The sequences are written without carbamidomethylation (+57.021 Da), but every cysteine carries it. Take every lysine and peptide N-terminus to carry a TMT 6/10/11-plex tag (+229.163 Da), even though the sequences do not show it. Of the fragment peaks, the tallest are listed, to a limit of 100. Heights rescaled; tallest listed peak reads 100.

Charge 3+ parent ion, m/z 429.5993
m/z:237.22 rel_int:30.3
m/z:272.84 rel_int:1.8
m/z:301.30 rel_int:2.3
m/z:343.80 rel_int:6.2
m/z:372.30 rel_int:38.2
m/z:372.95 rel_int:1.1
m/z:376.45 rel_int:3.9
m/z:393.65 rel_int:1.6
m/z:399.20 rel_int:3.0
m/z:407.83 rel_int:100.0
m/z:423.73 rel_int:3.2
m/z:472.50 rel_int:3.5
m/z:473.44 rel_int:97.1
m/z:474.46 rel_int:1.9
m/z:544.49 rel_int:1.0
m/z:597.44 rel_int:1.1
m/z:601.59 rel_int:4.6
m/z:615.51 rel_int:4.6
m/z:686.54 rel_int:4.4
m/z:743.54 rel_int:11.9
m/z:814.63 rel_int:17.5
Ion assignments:
376.45: y1 +K
473.44: y2 +P
237.22: y2++
544.49: y3 +A
601.59: y4 +G
301.30: y4++
472.50: y8++
615.51: b4
686.54: b5 +A
343.80: b5++
743.54: b6 +G
372.30: b6++
814.63: b7 +A
407.83: b7++
423.73: prec-H2O+++
Call: NASLAGAPK
Conf.: very strong, 99%
Modified residues: only the fixed ones
Chemical formula: C51[13C]8H101N13[15N]2O16
Monoisotopic mass: 1285.7760 Da
Matched intensity: 97%
Bonds covered: 6 of 8
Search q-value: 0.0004
Source protein: [Pyruvate dehydrogenase (acetyl-transferring)] kinase isozyme 2, mitochondrial (Pdk2, Q9JK42)
Species: Mus musculus
Measured neutral mass: 1285.776 Da
Order not fixed by the main ion series: A2-L4

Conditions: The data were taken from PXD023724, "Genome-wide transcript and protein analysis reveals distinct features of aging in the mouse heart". Species of origin: Mus musculus. Sample conditions: strain: Diversity Outbred; material: heart; mixed in run: 10 mice of ages 6, 12 and 18 months, both sexes. Digestion protease: trypsin. Data were collected with CID fragmentation on Orbitrap Fusion. MS2 resolution: low (0.5 m/z tolerance).